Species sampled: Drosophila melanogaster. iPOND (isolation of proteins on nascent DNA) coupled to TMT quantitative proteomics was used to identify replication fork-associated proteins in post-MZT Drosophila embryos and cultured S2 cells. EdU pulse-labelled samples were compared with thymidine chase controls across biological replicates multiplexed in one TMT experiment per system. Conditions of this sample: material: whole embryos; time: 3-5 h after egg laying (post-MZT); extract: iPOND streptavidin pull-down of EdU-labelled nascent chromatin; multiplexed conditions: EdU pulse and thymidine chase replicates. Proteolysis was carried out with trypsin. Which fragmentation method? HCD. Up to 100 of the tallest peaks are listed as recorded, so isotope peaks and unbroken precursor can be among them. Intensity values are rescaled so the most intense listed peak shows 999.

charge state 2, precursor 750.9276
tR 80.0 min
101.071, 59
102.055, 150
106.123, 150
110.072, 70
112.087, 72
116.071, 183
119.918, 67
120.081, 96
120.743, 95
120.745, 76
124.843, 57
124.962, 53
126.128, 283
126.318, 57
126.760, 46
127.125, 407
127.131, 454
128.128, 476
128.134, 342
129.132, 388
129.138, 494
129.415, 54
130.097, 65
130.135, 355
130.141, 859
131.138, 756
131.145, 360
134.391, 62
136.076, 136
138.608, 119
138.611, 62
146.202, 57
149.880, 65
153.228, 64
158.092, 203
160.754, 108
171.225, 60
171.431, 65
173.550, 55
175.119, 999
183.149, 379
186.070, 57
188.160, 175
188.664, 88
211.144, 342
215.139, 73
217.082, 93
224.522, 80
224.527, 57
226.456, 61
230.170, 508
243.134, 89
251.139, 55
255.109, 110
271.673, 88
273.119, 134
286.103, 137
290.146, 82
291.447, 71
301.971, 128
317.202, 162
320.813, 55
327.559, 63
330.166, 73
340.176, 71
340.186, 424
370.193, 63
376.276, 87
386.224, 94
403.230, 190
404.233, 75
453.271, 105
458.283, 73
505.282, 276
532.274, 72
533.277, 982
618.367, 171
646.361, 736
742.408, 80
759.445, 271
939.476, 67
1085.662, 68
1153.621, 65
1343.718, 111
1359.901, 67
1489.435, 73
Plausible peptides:
1. [TMT6plex]-SSEIIPLELDR | 99%
Modified residues: a TMT 6/10/11-plex tag on the N-terminus | Molecular formula: C63[13C]4H114N15[15N]O22 | Calculated monoisotopic mass: 1499.8398 Da | Explained intensity: 75% | Bonds covered: 8 of 10 | Species: Drosophila melanogaster | Observed mass: 1499.841 Da | Order taken from the database: S2-E3, P6-L7
Explained peaks: 102.055 immonium E, 112.087 immonium R-NH3, 126.128 reporter ion, 127.125 reporter ion, 127.131 reporter ion, 128.128 reporter ion, 128.134 reporter ion, 129.132 reporter ion, 129.138 reporter ion, 130.135 reporter ion, 130.141 reporter ion, 131.138 reporter ion, 131.145 reporter ion, 158.092 y1-NH3, 175.119 y1, 183.149 int. IP-CO, 211.144 int. IP, 215.139 int. EI-CO, 217.082 int. SE, 230.170 cleaved tag, 243.134 int. EI, 273.119 y2-NH3, 290.146 y2, 317.202 b1, 330.166 int. SEI, 340.186 int. PLE, 386.224 b2-H2O, 403.230 y3, 404.233 y3 iso1, 453.271 int. EIIP, 505.282 a3, 532.274 y4, 533.277 b3, 618.367 a4, 646.361 b4, 742.408 y6, 759.445 b5